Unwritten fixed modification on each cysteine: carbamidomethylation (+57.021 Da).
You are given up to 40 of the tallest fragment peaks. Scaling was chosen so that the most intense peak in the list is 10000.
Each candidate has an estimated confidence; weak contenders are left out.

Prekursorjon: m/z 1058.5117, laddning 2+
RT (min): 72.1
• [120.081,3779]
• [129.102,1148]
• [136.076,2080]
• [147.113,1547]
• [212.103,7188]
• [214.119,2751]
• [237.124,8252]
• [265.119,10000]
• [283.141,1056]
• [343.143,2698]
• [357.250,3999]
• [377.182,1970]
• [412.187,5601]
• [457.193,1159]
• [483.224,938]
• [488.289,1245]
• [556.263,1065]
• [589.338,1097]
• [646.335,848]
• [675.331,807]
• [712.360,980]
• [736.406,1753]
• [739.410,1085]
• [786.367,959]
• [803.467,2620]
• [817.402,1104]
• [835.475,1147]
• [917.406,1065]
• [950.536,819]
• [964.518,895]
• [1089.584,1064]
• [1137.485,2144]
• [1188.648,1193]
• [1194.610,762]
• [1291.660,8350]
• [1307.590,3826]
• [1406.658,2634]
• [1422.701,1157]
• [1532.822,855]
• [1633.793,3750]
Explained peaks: y1 +K = 147.113, y3 +PL = 357.250, y4 +M = 488.289, y5 +T = 589.338, y6 +F = 736.406, y7 +V = 835.475, y8 +E = 964.518, y10 +TE = 1194.610, y11 +P = 1291.660, y11^2 = 646.335, y12 +M = 1422.701, y14 +PN = 1633.793, y14^2 = 817.402, b2 +TY = 265.119, b3 +F = 412.187, b4 +A = 483.224, y1-H2O = 129.102, a2 = 237.124, internal-PN = 212.103, internal-APN = 283.141, internal-PNM = 343.143, internal-PTEE = 457.193, internal-PTEEV = 556.263, imm(F) = 120.081, imm(Y) = 136.076
Candidate: TYFAPNMPTEEVFTMPLK [near certain]
Calculated monoisotopic mass: 2115.0057 Da | Precursor mass error: +1.5 ppm | Measured neutral mass: 2115.009 Da | Residues the ladder does not order: T1-Y2, P5-N6, T9-E10, P16-L17

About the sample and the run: The sample was digested using trypsin. Instrument: Orbitrap Exploris 480 (fragmentation by HCD).